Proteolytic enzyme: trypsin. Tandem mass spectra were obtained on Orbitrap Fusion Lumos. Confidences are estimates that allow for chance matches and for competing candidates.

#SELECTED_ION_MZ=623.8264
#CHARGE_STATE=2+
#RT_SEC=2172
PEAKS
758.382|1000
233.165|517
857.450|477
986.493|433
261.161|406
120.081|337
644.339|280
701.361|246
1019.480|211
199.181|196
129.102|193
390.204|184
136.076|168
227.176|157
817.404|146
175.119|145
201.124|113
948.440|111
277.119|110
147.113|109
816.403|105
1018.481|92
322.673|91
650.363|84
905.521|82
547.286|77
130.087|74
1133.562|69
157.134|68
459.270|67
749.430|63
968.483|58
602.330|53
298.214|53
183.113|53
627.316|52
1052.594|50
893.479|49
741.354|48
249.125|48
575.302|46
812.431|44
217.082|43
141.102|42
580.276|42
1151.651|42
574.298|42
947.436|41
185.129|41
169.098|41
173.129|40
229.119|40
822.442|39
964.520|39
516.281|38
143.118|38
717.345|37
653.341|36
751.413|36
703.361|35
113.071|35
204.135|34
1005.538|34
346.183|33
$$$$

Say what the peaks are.
758.382 y8 | 233.165 a2 | 857.450 y9 | 986.493 y10 | 261.161 b2 | 120.081 F immonium | 644.339 y6 | 701.361 y7 | 390.204 b3 | 175.119 y1 | 201.124 int. EV-CO | 277.119 int. FE | 322.673 y6(2+) | 547.286 y5 | 1133.562 y11 | 968.483 y10-H2O | 627.316 y6-NH3 | 741.354 y8-NH3 | 249.125 int. FE-CO | 229.119 int. EV

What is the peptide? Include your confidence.
LFEVGGPPSSTR
Confidence: confident

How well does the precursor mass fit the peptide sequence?
The computed m/z is 623.8250; the error is therefore +2.3 ppm.

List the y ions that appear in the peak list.
y1, y5, y6, y7, y8, y9, y10 and y11.

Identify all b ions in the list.
b2 and b3.

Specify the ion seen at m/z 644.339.
m/z 644.339 is identified as y6, representing the last 6 residues (PPSSTR), charge 1+.